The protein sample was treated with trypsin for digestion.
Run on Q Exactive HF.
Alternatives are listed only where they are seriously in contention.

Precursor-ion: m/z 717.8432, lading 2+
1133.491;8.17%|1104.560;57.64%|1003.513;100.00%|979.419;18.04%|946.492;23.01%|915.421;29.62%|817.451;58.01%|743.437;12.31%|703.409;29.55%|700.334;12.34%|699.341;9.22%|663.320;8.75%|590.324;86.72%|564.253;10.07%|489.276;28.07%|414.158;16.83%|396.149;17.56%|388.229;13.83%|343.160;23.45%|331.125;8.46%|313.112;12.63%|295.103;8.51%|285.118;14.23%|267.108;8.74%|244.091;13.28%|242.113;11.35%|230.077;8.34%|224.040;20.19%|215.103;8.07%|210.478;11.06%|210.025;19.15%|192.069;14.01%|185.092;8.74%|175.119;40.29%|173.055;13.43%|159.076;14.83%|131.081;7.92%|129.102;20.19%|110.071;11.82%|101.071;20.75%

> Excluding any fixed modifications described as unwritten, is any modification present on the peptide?
Negative.

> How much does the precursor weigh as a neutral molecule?
1433.672 Da, from (m/z − 1.00728) × 2.

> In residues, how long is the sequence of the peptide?
The peptide is 14 residues long.

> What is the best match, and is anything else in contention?
GDGTTGENITTNVR
Probability: 0.99

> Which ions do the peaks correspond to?
175.119 (y1), 388.229 (y3), 489.276 (y4), 590.324 (y5), 703.409 (y6), 817.451 (y7), 946.492 (y8), 1003.513 (y9), 1104.560 (y10), 173.055 (b2), 230.077 (b3), 331.125 (b4), 313.112 (b4-H2O), 414.158 (b5-H2O), 131.081 (int(GT-CO)), 159.076 (int(GT)), 244.091 (int(EN))

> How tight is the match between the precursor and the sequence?
Using the theoretical m/z of 717.8446, one obtains an error of -2.0 ppm.

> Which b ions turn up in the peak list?
b2, b3 and b4.

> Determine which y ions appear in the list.
y1, y3, y4, y5, y6, y7, y8, y9 and y10.

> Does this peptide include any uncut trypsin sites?
Count: 0.